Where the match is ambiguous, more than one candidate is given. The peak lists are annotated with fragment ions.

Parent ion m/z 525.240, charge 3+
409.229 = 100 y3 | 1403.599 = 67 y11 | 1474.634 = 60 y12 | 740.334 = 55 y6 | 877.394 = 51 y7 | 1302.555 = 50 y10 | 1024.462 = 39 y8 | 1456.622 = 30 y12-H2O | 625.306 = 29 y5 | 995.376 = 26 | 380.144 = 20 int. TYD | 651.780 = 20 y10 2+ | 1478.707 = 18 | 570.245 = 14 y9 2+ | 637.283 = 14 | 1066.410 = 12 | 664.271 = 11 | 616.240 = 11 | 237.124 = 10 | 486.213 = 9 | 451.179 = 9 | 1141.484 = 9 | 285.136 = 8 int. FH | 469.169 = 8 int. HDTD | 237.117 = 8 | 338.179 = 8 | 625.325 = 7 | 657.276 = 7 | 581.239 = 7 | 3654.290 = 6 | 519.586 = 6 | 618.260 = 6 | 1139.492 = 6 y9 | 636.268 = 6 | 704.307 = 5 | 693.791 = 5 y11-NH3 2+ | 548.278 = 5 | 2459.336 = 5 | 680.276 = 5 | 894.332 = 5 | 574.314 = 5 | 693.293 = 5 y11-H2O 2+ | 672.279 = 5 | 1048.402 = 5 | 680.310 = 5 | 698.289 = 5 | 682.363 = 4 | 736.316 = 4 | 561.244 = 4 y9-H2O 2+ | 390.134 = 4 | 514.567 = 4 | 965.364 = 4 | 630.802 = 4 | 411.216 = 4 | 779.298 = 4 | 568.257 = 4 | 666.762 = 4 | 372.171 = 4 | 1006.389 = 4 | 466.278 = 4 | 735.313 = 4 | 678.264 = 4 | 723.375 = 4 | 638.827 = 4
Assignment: VATYDFHDTDPHR 0.99
Mods: none
Elemental formula: C69H96N20O23
Monoisotopic mass: 1572.6957 Da
Protein match: Mitochondrial ribosomal protein s22 (B2ZF76)
Location: 281-293
Residues the ladder does not order: T9-D10, P11-R13

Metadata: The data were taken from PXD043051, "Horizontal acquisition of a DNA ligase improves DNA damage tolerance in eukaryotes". Sample organism: Adineta vaga. Experimental condition: material: whole animal soluble protein extract. The protease here was trypsin. Mass spectrometer used: timsTOF Pro.